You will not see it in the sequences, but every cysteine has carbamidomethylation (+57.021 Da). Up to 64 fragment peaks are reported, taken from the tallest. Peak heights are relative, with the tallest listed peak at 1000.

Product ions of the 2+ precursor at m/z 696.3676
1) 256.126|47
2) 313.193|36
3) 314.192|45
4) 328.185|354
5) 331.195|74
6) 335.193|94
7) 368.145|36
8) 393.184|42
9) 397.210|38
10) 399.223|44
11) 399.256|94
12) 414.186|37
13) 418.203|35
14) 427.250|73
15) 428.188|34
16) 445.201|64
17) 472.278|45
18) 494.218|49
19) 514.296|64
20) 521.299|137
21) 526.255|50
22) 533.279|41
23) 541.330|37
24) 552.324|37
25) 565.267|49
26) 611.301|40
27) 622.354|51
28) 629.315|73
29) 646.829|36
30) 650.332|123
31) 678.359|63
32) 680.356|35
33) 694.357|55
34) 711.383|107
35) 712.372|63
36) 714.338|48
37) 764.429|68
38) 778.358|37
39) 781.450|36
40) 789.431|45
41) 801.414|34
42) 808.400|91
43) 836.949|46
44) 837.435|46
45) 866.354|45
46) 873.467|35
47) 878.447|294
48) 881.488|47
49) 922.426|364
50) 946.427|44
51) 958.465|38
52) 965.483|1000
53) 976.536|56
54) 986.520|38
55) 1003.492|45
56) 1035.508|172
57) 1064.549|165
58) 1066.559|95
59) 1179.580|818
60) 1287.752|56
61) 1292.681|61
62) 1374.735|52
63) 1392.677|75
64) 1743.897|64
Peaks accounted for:
335.193: y(3)
521.299: y(5)
650.332: y(6)
878.447: y(8)
965.483: y(9)
1064.549: y(10)
1179.580: y(11)
1292.681: y(12)
646.829: y(12)²⁺
328.185: b(3)
427.250: b(4)
514.296: b(5)
629.315: b(6)
958.465: b(9)
611.301: b(6)-H2O
ID: VLDVSDLESVTSK
Assignment confidence: 99%
Not ruled out: nothing close
Chemical formula: C59H102N14O24
Theoretical neutral mass: 1390.7191 Da
Cleavages seen: 10 of 12
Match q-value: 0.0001
From protein: Protein phosphatase Slingshot homolog 3 (SSH3, Q8TE77)
Position in protein: 282-294
Species: Homo sapiens
Measured neutral mass: 1390.721 Da
Residues the ladder does not order: T11-K13

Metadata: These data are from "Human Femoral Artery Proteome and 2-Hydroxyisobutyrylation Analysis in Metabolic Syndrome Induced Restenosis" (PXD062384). Sample organism: Homo sapiens. Protease: trypsin. Mass spectrometer used: timsTOF Pro. Fragments with a clear isotope pattern were recalculated as singly charged ions.